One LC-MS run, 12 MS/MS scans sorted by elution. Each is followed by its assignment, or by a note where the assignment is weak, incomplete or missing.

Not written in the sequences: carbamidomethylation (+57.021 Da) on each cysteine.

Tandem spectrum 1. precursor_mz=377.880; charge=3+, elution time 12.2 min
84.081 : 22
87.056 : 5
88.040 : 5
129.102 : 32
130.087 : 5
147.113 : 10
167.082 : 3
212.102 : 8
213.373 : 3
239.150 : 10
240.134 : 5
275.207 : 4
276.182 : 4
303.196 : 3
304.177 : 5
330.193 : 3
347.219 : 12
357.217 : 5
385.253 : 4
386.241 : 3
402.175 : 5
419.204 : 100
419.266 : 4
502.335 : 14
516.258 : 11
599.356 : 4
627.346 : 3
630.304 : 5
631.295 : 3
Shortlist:
1) RFDPNVQKK | firm
Formula: C50H82N16O14 | Intensity explained: 84% | Residues whose order the peaks leave open: R1-F2, V6-Q7
Peak identities: b_3 419.20, y_1-H2O 129.10, imm. K-NH3 84.08, y_4 502.34, b_4 516.26, y_1 147.11, internal-PN 212.10, imm. N 87.06, b_2 304.18, y_6 2+ 357.22, b_5 630.30, b_3-NH3 402.18, y_1-NH3 130.09, imm. D 88.04, y_5-NH3 599.36, y_3-H2O 385.25, y_2 275.21, a_2 276.18, y_3-NH3 386.24

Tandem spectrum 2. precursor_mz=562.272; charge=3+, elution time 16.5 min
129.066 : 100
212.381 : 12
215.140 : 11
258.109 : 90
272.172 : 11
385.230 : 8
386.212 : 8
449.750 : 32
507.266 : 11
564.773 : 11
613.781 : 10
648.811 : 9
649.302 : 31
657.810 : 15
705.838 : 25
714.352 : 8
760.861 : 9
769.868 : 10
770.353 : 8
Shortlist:
1) GAELADDDERARNPR | firm
Formula: C66H109N25O27 | Intensity explained: 93% | Residues whose order the peaks leave open: G1-A2, A5-D6, R10-R12, P14-R15
Peak identities: b_2 129.07, b_3 258.11, y_7 2+ 449.75, y_11-NH3 2+ 649.30, y_12-NH3 2+ 705.84, y_11 2+ 657.81, y_2 272.17, y_8 2+ 507.27, y_9 2+ 564.77, y_13-H2O 2+ 769.87, y_10-NH3 2+ 613.78, y_11-H2O 2+ 648.81, y_13-NH3 2+ 770.35, y_12 2+ 714.35, y_6 2+ 385.23, y_3 386.21

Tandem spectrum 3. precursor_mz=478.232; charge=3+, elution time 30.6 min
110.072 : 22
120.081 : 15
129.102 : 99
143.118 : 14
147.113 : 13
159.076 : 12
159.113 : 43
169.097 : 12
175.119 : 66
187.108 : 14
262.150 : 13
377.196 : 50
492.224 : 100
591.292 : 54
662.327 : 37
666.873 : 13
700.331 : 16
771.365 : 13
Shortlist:
1) GAKEAADGAAVDAMR | good
Formula: C57H97N19O22S | Intensity explained: 58% | Residues whose order the peaks leave open: G1-G8, A13-M14
Peak identities: y_4 492.22, y_1 175.12, y_5 591.29, y_3 377.20, y_6 662.33, b_8 700.33, b_3-H2O 2+ 120.08, b_9 771.37

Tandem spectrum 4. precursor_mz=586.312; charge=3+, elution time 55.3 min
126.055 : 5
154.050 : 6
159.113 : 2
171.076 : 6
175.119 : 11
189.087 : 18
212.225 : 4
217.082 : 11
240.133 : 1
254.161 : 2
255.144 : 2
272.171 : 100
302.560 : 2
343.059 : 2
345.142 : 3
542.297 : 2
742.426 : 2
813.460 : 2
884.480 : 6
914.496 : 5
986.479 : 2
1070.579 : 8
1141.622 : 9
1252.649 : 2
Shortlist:
1) SEQASVLQTALNKDPR | good
Formula: C73H125N23O27 | Intensity explained: 74% | Residues whose order the peaks leave open: S1-E2, A4-Q8, L11-D14
Peak identities: y_2 272.17, a_2 189.09, b_2 217.08, y_1 175.12, y_8 914.50, b_3 345.14, y_7 813.46, y_6 742.43, y_2-NH3 255.14, y_2-H2O 254.16

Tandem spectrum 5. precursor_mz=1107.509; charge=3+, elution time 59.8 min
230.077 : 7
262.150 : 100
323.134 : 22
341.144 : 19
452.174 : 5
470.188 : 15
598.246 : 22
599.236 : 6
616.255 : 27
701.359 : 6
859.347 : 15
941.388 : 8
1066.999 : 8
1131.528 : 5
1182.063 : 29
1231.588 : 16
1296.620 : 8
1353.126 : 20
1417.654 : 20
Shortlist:
1) [Acetyl]-SDNKENEVTEAAAATSETAAGTTQAEPARDSR | good
Formula: C131H214N42O59 | Intensity explained: 85% | Residues whose order the peaks leave open: S1-K4, N6-E7, A11-G21, T22-E26, P27-D30, S31-R32
Peak identities: y_2 262.15, y_24 2+ 1182.06, b_5 616.26, b_5-H2O 598.25, y_27 2+ 1353.13, y_28 2+ 1417.65, y_11 1231.59, b_7 859.35, b_4-NH3 470.19, b_8-NH3 941.39, y_22 2+ 1067.00, internal-DN 230.08, y_6 701.36, b_5-NH3 599.24, y_23 2+ 1131.53

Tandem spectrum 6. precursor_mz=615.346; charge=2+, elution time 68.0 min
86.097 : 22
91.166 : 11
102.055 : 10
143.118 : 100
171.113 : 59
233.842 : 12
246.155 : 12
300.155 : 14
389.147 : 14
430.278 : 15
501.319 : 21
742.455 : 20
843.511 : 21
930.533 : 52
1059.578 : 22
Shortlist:
1) GLESTQIAALAR | firm
Formula: C52H92N16O18 | Intensity explained: 91% | Residues whose order the peaks leave open: G1-L2, Q6-I7, A9-L10, A11-R12
Peak identities: a_2 143.12, b_2 171.11, y_9 930.53, imm. L/I 86.10, y_10 1059.58, y_8 843.51, y_5 501.32, y_7 742.46, y_4 430.28, b_3 300.16, y_2 246.16, imm. E 102.06

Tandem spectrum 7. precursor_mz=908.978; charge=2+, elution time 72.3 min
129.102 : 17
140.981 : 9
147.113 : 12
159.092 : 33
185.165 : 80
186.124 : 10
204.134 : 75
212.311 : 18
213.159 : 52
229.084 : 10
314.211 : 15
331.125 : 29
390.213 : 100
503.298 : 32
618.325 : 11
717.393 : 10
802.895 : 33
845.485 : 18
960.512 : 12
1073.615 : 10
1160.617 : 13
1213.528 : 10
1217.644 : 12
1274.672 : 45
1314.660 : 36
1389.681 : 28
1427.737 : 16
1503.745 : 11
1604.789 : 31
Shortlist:
1) VITNDGGSIDKVDIWGK | firm
Formula: C80H129N21O27 | Intensity explained: 93% | Residues whose order the peaks leave open: V1-I2, S8-I9
Peak identities: y_3 390.21, a_2 185.17, y_2 204.13, b_2 213.16, y_12 1274.67, b_13 1314.66, y_15 2+ 802.90, imm. W 159.09, y_4 503.30, y_15 1604.79, internal-TND 331.13, y_13 1389.68, y_7 845.49, y_1-H2O 129.10, b_14 1427.74, b_3 314.21, y_10 1160.62, y_1 147.11, y_11 1217.64, y_8 960.51, y_5 618.33, y_14 1503.75, y_2-H2O 186.12, y_6 717.39

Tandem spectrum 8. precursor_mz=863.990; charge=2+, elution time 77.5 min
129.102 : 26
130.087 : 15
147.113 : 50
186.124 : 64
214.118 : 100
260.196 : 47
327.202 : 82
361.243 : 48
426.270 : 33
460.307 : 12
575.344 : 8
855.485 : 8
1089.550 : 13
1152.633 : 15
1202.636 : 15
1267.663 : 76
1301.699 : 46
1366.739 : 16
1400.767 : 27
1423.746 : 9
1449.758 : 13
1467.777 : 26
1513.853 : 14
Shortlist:
1) NVLVVIERNDDVTLK | firm
Formula: C75H131N21O25 | Intensity explained: 98% | Residues whose order the peaks leave open: N1-V2, E7-D10
Peak identities: b_2 214.12, b_3 327.20, b_11 1267.66, a_2 186.12, y_1 147.11, y_3 361.24, y_2 260.20, y_11 1301.70, b_4 426.27, y_12 1400.77, y_1-H2O 129.10, b_13 1467.78, b_12 1366.74, b_10 1152.63, y_10 1202.64, y_1-NH3 130.09, y_13 1513.85, y_9 1089.55, b_13-H2O 1449.76, y_4 460.31, y_5 575.34

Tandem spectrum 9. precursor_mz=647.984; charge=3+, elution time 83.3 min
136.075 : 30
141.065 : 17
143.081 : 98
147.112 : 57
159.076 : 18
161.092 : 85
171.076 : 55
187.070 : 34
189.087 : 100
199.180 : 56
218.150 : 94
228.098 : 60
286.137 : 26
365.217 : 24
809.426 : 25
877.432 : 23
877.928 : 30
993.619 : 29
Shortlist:
1) STGEVMGIDRDFPTAFAK | speculative
2) STGEVMGLDRDFPTAFAK | speculative
Peak identities under the best match: b_2 189.09, y_2 218.15, a_2 161.09, b_3-H2O 228.10, y_1 147.11, b_2-H2O 171.08, internal-GE 187.07, y_16 2+ 13C 877.93, internal-GEV 286.14, y_3 365.22, y_16 2+ 877.43, internal-TG 159.08, internal-TG-H2O 141.07

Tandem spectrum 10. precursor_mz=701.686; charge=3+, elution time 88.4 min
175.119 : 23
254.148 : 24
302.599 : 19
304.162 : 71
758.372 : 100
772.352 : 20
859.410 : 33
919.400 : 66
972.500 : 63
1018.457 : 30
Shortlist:
1) THQYELM[Oxidation]VILTPEIDER | firm
Formula: C92H147N23O31S | Intensity explained: 91% | Residues whose order the peaks leave open: T1-L6, P12-D15
Peak identities: y_6 758.37, y_2 304.16, b_7 919.40, y_8 972.50, y_7 859.41, b_8 1018.46, y_1 175.12, b_6 772.35

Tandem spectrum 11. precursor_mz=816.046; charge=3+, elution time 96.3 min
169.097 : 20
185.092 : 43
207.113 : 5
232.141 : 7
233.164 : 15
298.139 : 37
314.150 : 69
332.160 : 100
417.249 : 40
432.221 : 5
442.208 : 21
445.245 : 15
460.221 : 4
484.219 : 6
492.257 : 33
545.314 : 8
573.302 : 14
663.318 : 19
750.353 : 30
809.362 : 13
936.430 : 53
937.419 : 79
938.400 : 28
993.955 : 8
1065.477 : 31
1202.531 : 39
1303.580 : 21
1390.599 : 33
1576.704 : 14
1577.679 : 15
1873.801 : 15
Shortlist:
1) GAPSFIPAEWSTHEWSGNPYGR | firm
Formula: C112H152N30O33 | Intensity explained: 77% | Residues whose order the peaks leave open: G1-F5, P7-E9, G17-N18, P19-Y20, G21-R22
Peak identities: y_6 2+ 332.16, y_16 2+ 937.42, y_8 936.43, internal-PS 185.09, y_10 1202.53, internal-PAE 298.14, y_12 1390.60, y_4 492.26, y_9 1065.48, y_7 750.35, y_11 1303.58, b_5-H2O 442.21, internal-AP 169.10, y_6 663.32, y_16 1873.80, internal-PSFI 445.25, y_13 1576.70, b_6 573.30, y_17 2+ 993.96, y_2 232.14, internal-PAEW 484.22, a_5 432.22, b_5 460.22

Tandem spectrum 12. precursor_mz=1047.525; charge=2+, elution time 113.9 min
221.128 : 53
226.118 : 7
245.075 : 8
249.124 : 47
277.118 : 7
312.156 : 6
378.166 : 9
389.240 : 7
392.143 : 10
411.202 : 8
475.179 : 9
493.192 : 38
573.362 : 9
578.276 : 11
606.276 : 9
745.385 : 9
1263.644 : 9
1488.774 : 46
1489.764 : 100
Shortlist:
1) TFEDLPQNAQDYVLALEK | good
Formula: C94H144N22O32 | Intensity explained: 66% | Residues whose order the peaks leave open: T1-F2, P6-V13, L14-A15, L16-K18
Peak identities: a_2 221.13, b_2 249.12, y_13 1488.77, b_4 493.19, internal-FED 392.14, b_3 378.17, b_5 606.28, b_4-H2O 475.18, y_5 573.36, internal-ED 245.08, internal-PQNA 411.20, internal-PQ 226.12, y_3 389.24, internal-FE 277.12

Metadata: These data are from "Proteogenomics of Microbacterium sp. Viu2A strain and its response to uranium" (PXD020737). The sample under study is from Microbacterium sp. Proteins separated briefly by SDS-PAGE, excised as polyacrylamide bands, trypsin-digested; peptides analysed by nanoLC-MS/MS on a Q Exactive HF with a 180-min gradient. Conditions of this sample: strain: Viu2A. Protein cleavage by trypsin. The mass spectrometer used for acquisition was Q Exactive HF.